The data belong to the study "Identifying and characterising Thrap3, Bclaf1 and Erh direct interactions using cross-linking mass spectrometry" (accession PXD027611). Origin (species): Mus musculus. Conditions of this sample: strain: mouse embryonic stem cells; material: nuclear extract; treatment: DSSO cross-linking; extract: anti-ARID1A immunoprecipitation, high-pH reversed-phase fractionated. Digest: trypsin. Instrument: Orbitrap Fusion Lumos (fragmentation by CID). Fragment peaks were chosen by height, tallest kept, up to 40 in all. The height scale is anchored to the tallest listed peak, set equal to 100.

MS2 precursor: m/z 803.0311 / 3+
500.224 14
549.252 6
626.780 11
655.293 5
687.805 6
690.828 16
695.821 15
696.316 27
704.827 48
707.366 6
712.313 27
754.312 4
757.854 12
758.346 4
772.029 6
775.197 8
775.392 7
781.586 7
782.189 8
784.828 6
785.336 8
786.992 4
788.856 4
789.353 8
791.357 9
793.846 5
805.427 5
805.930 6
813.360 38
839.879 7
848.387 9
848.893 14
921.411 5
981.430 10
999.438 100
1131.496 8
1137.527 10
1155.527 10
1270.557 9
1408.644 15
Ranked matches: {"FKQYANDNGVDGVWTYDDATK": "90%"}
Modified residues: none; Elemental formula: C107H151N27O37; Share of listed intensity explained: 74%; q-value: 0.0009; Protein: Immunoglobulin G-binding protein G (spg, P06654); Protein positions: 326-346; Neutral mass: 2406.071 Da; Specificity: one end was not made by the enzyme
Fragment matches: 500.224 = y8^2, 549.252 = y5, 626.780 = b11^2, 655.293 = b12^2, 695.821 = b13-H2O^2, 696.316 = b13-NH3^2, 704.827 = b13^2, 712.313 = y6, 788.856 = b14-H2O^2, 789.353 = b14-NH3^2, 813.360 = y7, 839.879 = b15-NH3^2, 848.387 = b15^2, 848.893 = b15^2 iso1, 921.411 = b16-NH3^2, 981.430 = b8, 999.438 = y8, 1137.527 = b10, 1155.527 = y10, 1270.557 = y11, 1408.644 = b13